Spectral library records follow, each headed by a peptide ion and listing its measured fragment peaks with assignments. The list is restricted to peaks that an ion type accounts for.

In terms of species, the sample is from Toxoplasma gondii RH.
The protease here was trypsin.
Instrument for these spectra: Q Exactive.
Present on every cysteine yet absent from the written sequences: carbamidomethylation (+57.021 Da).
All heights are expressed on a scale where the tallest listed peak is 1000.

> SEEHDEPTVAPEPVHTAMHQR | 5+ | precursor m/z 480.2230
102.055 <69> (imm E)
110.071 <330> (imm H)
141.102 <75> (internal AP-CO)
143.118 <113> (internal VA-CO)
169.097 <59> (internal AP)
169.133 <94> (internal PV-CO)
171.113 <135> (internal VA)
173.128 <101> (internal TV-CO)
175.118 <74> (y1)
181.097 <60> (internal PT-H2O)
189.086 <171> (a2)
197.128 <58> (internal PV)
199.107 <372> (internal PT)
201.123 <66> (internal TV)
217.081 <144> (b2)
227.102 <412> (internal EP)
294.145 <91> (y7+++)
303.177 <97> (y2)
359.518 <204> (y9+++)
364.126 <69> (b6++)
372.183 <86> (y6++)
382.134 <65> (internal EHD)
412.656 <103> (b7++)
423.220 <67> (internal PEPV)
431.709 <278> (y7-H2O++)
434.883 <635> (y11+++)
440.237 <92> (y3)
440.715 <420> (y7++)
454.172 <75> (b8-H2O++)
458.561 <129> (y12+++)
463.178 <113> (b8++)
476.620 <122> (p-H2O^5)
476.821 <113> (p-NH3^5)
477.022 <74> (p-NH3^5 M+1)
483.181 <55> (b4)
503.708 <125> (b9-H2O++)
529.769 <243> (y9-H2O++)
538.774 <1000> (y9++)
571.276 <114> (y4)
594.289 <263> (y10-H2O++)
598.210 <139> (b5)
603.295 <105> (y10++)
642.312 <195> (y5)
651.821 <528> (y11++)
687.340 <134> (y12++)
727.250 <391> (b6)
743.360 <267> (y6)
880.415 <154> (y7)
907.342 <284> (b8-H2O)
925.352 <108> (b8)
1076.534 <70> (y9)
1077.438 <65> (b10-H2O)
Confidence in the match: 99%